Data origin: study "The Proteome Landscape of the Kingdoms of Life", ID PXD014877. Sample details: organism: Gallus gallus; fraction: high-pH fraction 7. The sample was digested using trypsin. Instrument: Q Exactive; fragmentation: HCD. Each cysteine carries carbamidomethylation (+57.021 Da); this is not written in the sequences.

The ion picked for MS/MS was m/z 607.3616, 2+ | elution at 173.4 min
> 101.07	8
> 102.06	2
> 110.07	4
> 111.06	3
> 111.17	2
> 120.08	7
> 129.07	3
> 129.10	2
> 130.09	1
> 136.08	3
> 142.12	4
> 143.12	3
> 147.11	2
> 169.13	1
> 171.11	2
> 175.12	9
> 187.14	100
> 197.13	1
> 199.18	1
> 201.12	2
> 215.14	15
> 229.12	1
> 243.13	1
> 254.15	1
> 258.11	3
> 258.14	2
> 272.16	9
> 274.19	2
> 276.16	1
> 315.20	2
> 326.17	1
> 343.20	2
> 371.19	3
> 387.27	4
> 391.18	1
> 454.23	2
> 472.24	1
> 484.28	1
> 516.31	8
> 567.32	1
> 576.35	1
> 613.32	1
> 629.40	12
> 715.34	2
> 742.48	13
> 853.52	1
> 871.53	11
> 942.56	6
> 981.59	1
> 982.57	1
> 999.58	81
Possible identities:
* TIGAELIELVR (99%)
Mods: none; Elemental formula: C54H96N14O17; Monoisotopic mass: 1212.7078 Da; Mass error: +0.7 ppm; Explained intensity: 87%; Bond coverage: 9 of 10; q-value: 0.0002; Protein: NCK interacting protein with SH3 domain (NCKIPSD, E1C7M3); Observed mass: 1212.709 Da
Labelled peaks:
a2	187.14
y9	999.58
b2	215.14
y6	742.48
y5	629.40
y7	871.53
y1	175.12
b3	272.16
int GA-CO	101.07
y4	516.31
y8	942.56
y3	387.27
int IG-CO	143.12
int GAE	258.11
int GA	129.07
int IGAE	371.19
b4	343.20
E immonium	102.06
b5-H2O	454.23
int IG	171.11
y2	274.19
y5^2+	315.20
int EL	243.13
b2-H2O	197.13
y7-H2O	853.52
b3-H2O	254.15
b5	472.24
b6-H2O	567.32